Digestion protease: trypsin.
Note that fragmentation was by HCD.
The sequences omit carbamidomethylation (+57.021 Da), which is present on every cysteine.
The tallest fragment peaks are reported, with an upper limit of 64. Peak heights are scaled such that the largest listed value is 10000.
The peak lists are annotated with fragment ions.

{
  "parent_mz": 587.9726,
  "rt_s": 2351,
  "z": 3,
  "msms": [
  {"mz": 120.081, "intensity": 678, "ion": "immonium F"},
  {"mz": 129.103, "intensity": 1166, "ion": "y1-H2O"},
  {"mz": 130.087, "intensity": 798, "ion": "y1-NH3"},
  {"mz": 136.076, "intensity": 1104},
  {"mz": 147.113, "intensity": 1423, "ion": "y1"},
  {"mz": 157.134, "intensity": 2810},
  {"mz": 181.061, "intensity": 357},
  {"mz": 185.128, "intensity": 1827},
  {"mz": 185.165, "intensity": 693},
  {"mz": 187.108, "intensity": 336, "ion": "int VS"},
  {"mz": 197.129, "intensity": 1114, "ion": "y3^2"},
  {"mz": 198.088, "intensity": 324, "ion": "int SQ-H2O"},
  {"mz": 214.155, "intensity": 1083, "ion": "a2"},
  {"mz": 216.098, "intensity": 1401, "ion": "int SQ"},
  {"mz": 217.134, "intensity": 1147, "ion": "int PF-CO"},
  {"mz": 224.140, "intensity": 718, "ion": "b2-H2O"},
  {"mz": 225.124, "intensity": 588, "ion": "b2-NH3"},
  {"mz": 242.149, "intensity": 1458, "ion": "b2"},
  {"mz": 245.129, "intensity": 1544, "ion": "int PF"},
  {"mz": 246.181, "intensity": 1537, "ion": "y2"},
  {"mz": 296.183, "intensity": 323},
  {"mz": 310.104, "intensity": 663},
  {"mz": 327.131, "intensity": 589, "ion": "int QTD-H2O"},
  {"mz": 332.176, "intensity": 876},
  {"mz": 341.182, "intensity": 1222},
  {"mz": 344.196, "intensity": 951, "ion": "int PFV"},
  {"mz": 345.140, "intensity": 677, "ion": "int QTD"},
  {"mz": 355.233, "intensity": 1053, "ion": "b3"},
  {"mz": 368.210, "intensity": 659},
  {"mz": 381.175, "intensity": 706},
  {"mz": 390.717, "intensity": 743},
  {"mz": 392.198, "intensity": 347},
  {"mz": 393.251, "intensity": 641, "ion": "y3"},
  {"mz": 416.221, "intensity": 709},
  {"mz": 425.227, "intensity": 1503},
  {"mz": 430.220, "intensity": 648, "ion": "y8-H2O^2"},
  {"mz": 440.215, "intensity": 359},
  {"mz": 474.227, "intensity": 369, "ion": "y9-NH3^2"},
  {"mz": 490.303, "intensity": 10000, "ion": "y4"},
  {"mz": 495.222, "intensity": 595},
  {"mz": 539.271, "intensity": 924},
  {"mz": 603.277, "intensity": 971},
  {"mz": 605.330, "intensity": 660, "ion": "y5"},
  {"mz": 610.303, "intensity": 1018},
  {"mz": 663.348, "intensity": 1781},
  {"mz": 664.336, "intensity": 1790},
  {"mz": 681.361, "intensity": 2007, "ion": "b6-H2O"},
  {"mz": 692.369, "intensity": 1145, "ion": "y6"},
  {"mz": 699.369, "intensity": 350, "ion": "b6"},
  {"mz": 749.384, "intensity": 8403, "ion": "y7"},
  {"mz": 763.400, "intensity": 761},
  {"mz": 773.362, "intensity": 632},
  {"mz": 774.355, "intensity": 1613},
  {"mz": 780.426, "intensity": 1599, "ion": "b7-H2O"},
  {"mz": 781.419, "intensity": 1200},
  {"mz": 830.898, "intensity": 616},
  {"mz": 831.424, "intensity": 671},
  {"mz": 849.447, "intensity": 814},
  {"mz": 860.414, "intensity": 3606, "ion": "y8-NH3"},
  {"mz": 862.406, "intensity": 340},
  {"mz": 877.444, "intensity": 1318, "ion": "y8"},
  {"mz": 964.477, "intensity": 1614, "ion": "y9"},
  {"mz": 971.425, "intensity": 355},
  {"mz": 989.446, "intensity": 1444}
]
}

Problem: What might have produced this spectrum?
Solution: QLLQTDVSQGSDPFVK
Confidence in the match: almost certain

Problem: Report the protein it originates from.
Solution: Synaptotagmin-17 (SYT17, Q9BSW7), residues 347 to 362.